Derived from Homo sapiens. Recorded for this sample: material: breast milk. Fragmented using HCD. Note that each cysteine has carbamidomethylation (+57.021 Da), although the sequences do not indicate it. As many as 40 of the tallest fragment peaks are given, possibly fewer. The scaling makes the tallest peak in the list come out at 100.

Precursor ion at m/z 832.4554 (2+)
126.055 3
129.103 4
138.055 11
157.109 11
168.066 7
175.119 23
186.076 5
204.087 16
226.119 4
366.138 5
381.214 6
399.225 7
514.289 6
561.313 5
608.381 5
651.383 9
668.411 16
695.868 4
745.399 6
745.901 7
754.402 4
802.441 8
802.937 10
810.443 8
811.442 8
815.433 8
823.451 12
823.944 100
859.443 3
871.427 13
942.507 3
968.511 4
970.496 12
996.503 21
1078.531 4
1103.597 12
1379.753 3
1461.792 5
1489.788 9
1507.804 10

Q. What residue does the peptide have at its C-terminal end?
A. R = arginine.

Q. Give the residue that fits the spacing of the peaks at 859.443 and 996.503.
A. The interval measures 137.060 and matches histidine (H), residue mass 137.059.

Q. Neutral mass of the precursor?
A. 1662.896 Da, found by subtracting 1.00728 from the m/z and multiplying the difference by 2.

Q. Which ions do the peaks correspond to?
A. {"p-NH3++": 823.944, "y1+": 175.119, "b8+": 996.503, "y6+": 668.411, "p-H2O++": 823.451, "y10+": 1103.597, "y1-H2O+": 157.109, "y13+": 1507.804, "b13+": 1489.788, "y6-NH3+": 651.383, "b13++ iso1": 745.901, "b13++": 745.399, "b4+": 561.313, "a13+": 1461.792, "y13++": 754.402, "a8+": 968.511, "b12++": 695.868, "y12+": 1379.753, "b7+": 859.443}

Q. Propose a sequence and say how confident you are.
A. RQYLPNSHPPTVVR
Conf.: secure